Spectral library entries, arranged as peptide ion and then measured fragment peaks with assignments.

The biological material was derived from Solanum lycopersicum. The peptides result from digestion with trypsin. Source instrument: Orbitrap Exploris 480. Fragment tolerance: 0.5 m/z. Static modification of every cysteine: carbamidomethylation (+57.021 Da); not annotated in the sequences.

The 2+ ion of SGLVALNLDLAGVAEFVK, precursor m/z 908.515
m/z 1048.58; h 1.000; label y10 | m/z 258.12; h 0.963; label b3 | m/z 593.32; h 0.957; label y5 |
m/z 1275.60; h 0.827; label y12 | m/z 843.41; h 0.762 | m/z 136.06; h 0.651 |
m/z 820.56; h 0.625; label y8 | m/z 730.30; h 0.593 | m/z 1114.64; h 0.522 |
m/z 201.13; h 0.521 | m/z 529.27; h 0.507 | m/z 867.34; h 0.491 |
m/z 1388.85; h 0.490; label y13 | m/z 407.27; h 0.482 | m/z 425.25; h 0.469 |
m/z 1161.69; h 0.452; label y11 | m/z 460.09; h 0.450 | m/z 244.13; h 0.446 |
m/z 687.16; h 0.444 | m/z 890.63; h 0.437 | m/z 358.09; h 0.434 |
m/z 602.10; h 0.431 | m/z 1215.61; h 0.428 | m/z 171.04; h 0.426 |
m/z 348.14; h 0.420 | m/z 837.32; h 0.419 | m/z 120.25; h 0.416 |
m/z 187.05; h 0.416 | m/z 522.26; h 0.409; label y4 | m/z 299.15; h 0.405 |
m/z 183.26; h 0.401 | m/z 564.19; h 0.396 | m/z 569.60; h 0.392 |
m/z 1050.60; h 0.392 | m/z 377.18; h 0.391 | m/z 1276.61; h 0.391; label y12 iso1 |
m/z 616.18; h 0.385 | m/z 376.29; h 0.384 | m/z 327.10; h 0.378 |
m/z 990.39; h 0.377 | m/z 443.34; h 0.369 | m/z 533.29; h 0.367 |
m/z 825.42; h 0.364 | m/z 541.24; h 0.362; label b6 | m/z 311.05; h 0.358 |
m/z 329.06; h 0.350 | m/z 412.11; h 0.350 | m/z 1009.15; h 0.348 |
m/z 523.52; h 0.347 | m/z 530.14; h 0.347 | m/z 567.22; h 0.346 |
m/z 548.50; h 0.345 | m/z 549.20; h 0.345 | m/z 527.29; h 0.345 |
m/z 300.00; h 0.338 | m/z 857.37; h 0.338 | m/z 399.44; h 0.337 |
m/z 750.43; h 0.336; label b8-H2O | m/z 803.40; h 0.336 | m/z 775.75; h 0.335 |
m/z 210.99; h 0.335 | m/z 316.04; h 0.332 | m/z 478.31; h 0.330 |
m/z 431.16; h 0.327
Conf.: secure, 99%

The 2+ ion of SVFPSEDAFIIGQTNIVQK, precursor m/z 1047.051
m/z 887.49; h 1.000; label y8 | m/z 1000.56; h 0.884; label y9 | m/z 429.18; h 0.759 |
m/z 1260.73; h 0.443; label y11 | m/z 1001.53; h 0.396; label y9 iso1 | m/z 647.24; h 0.369; label b6 |
m/z 1113.62; h 0.341; label y10 | m/z 760.28; h 0.279 | m/z 888.54; h 0.277; label y8 iso1 |
m/z 576.24; h 0.273 | m/z 500.20; h 0.259; label b5-H2O | m/z 601.35; h 0.253; label y5 |
m/z 514.32; h 0.253 | m/z 159.16; h 0.242; label a2 | m/z 702.37; h 0.241; label y6 |
m/z 714.20; h 0.235 | m/z 334.10; h 0.234; label b3 | m/z 374.24; h 0.227; label y3 |
m/z 187.13; h 0.227; label b2 | m/z 167.00; h 0.214 | m/z 629.19; h 0.211; label b6-H2O |
m/z 880.54; h 0.207; label y16++ | m/z 558.33; h 0.203 | m/z 619.38; h 0.195; label a6 |
m/z 688.99; h 0.193 | m/z 716.20; h 0.190 | m/z 258.17; h 0.181; label y2-NH3 |
m/z 822.15; h 0.179 | m/z 1331.66; h 0.178; label y12 | m/z 807.71; h 0.176 |
m/z 756.21; h 0.171 | m/z 185.10; h 0.171 | m/z 742.46; h 0.166 |
m/z 796.06; h 0.165 | m/z 767.27; h 0.162 | m/z 1332.72; h 0.160; label y12 iso1 |
m/z 717.29; h 0.160 | m/z 296.16; h 0.158 | m/z 430.04; h 0.158 |
m/z 648.09; h 0.157; label b6 iso1 | m/z 1261.65; h 0.156; label y11 iso1 | m/z 257.14; h 0.154; label y2-H2O |
m/z 669.41; h 0.152 | m/z 383.08; h 0.151 | m/z 1141.67; h 0.150 |
m/z 744.12; h 0.149 | m/z 830.35; h 0.149; label y7 | m/z 461.09; h 0.148 |
m/z 706.69; h 0.143 | m/z 501.23; h 0.143 | m/z 967.50; h 0.139 |
m/z 621.16; h 0.137 | m/z 775.64; h 0.134 | m/z 482.10; h 0.133 |
m/z 874.53; h 0.132 | m/z 726.15; h 0.130 | m/z 384.06; h 0.129 |
m/z 275.15; h 0.127; label y2 | m/z 752.44; h 0.127 | m/z 766.32; h 0.127 |
m/z 314.01; h 0.127 | m/z 843.65; h 0.127 | m/z 802.11; h 0.126 |
m/z 794.28; h 0.125
Conf.: secure, 99%

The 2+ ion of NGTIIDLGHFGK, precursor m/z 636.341
m/z 886.47; h 1.000; label y8 | m/z 773.43; h 0.866; label y7 | m/z 255.09; h 0.783; label b3-H2O |
m/z 999.59; h 0.526; label y9 | m/z 658.38; h 0.469; label y6 | m/z 545.29; h 0.417; label y5 |
m/z 273.15; h 0.363; label b3 | m/z 887.45; h 0.359; label y8 iso1 | m/z 351.18; h 0.322; label y3 |
m/z 774.36; h 0.295; label y7 iso1 | m/z 488.23; h 0.264; label y4 | m/z 368.21; h 0.257; label b4-H2O |
m/z 536.35; h 0.255 | m/z 618.25; h 0.233 | m/z 187.07; h 0.225; label y2-NH3 |
m/z 256.10; h 0.225 | m/z 172.02; h 0.218; label b2 | m/z 1000.56; h 0.201; label y9 iso1 |
m/z 423.22; h 0.198 | m/z 683.36; h 0.190 | m/z 323.25; h 0.182 |
m/z 342.21; h 0.172 | m/z 204.14; h 0.167; label y2 | m/z 659.30; h 0.159; label y6 iso1 |
m/z 369.16; h 0.153 | m/z 627.33; h 0.148; label prec-H2O++ | m/z 542.10; h 0.147 |
m/z 254.23; h 0.134 | m/z 455.27; h 0.129 | m/z 755.38; h 0.126; label y7-H2O |
m/z 443.57; h 0.123 | m/z 508.34; h 0.116 | m/z 1100.57; h 0.115; label y10 |
m/z 570.30; h 0.113 | m/z 129.07; h 0.110; label y1-H2O | m/z 308.24; h 0.108 |
m/z 436.93; h 0.108 | m/z 285.15; h 0.107 | m/z 868.41; h 0.107 |
m/z 136.13; h 0.103 | m/z 229.05; h 0.102 | m/z 649.39; h 0.102 |
m/z 228.10; h 0.101 | m/z 619.24; h 0.101 | m/z 195.09; h 0.100 |
m/z 546.31; h 0.099; label y5 iso1 | m/z 199.18; h 0.097 | m/z 550.83; h 0.096; label y10++ |
m/z 173.09; h 0.096 | m/z 756.34; h 0.095 | m/z 237.10; h 0.093 |
m/z 600.38; h 0.093 | m/z 147.12; h 0.092; label y1 | m/z 272.15; h 0.091 |
m/z 482.28; h 0.091; label b5-NH3 | m/z 144.07; h 0.090; label a2 | m/z 215.15; h 0.089 |
m/z 796.33; h 0.088 | m/z 386.22; h 0.087; label b4 | m/z 274.16; h 0.085 |
m/z 211.07; h 0.085 | m/z 869.51; h 0.085 | m/z 245.12; h 0.084; label a3 |
m/z 159.02; h 0.084
Conf.: secure, 99%